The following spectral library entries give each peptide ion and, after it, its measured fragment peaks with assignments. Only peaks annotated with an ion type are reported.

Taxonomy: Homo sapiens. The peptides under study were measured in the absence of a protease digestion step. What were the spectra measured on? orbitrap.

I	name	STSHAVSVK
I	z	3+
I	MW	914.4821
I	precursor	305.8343
m/z | relative abundance | Ion
129.103 | 100 | y1-H2O
130.087 | 44 | y1-NH3
147.113 | 39 | y1
161.093 | 13 | a2
189.088 | 4 | b2
240.135 | 5 | internal-AVS-H2O
246.182 | 5 | y2
258.146 | 6 | internal-AVS
278.127 | 3 | internal-SHA-H2O
296.136 | 11 | internal-SHA
308.136 | 4 | internal-TSH-H2O
308.173 | 4 | internal-HAV
326.147 | 5 | internal-TSH
333.214 | 16 | y3
395.170 | 2 | b4-H2O
395.205 | 10 | internal-SHAV
397.185 | 6 | internal-TSHA
413.180 | 2 | b4
432.284 | 10 | y4
456.224 | 1 | a5
466.206 | 1 | b5-H2O
484.217 | 3 | b5
503.320 | 24 | y5
565.273 | 8 | b6-H2O
583.286 | 4 | b6
640.380 | 36 | y6
727.412 | 17 | y7
Estimated confidence: firm, 99%

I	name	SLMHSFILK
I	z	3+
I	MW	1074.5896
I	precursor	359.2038
m/z | relative abundance | Ion
120.081 | 11 | imm. F
130.087 | 31 | y1-NH3
147.113 | 34 | y1
173.129 | 100 | a2
201.124 | 5 | b2
207.089 | 2 | internal-HS-H2O
207.113 | 7 | internal-SF-CO
225.099 | 10 | internal-HS
233.166 | 2 | internal-FI-CO
235.108 | 12 | internal-SF
241.113 | 8 | internal-MH-CO
242.188 | 3 | y2-H2O
260.198 | 16 | y2
261.161 | 2 | internal-FI
269.108 | 32 | internal-MH
338.129 | 6 | internal-MHS-H2O
348.193 | 13 | internal-SFI
354.157 | 4 | internal-HSF-H2O
356.140 | 10 | internal-MHS
372.168 | 12 | internal-HSF
373.281 | 4 | y3
382.192 | 4 | internal-LMH
438.245 | 4 | y7++
451.213 | 2 | b4-H2O
461.277 | 2 | internal-SFIL
469.225 | 3 | b4
485.252 | 16 | internal-HSFI
503.208 | 9 | internal-MHSF
520.352 | 5 | y4
538.246 | 2 | b5-H2O
556.256 | 1 | b5
607.383 | 20 | y5
685.315 | 1 | b6-H2O
726.429 | 10 | y6-H2O
744.443 | 40 | y6
857.471 | 3 | y7-H2O
875.482 | 1 | y7
Estimated confidence: firm, 99%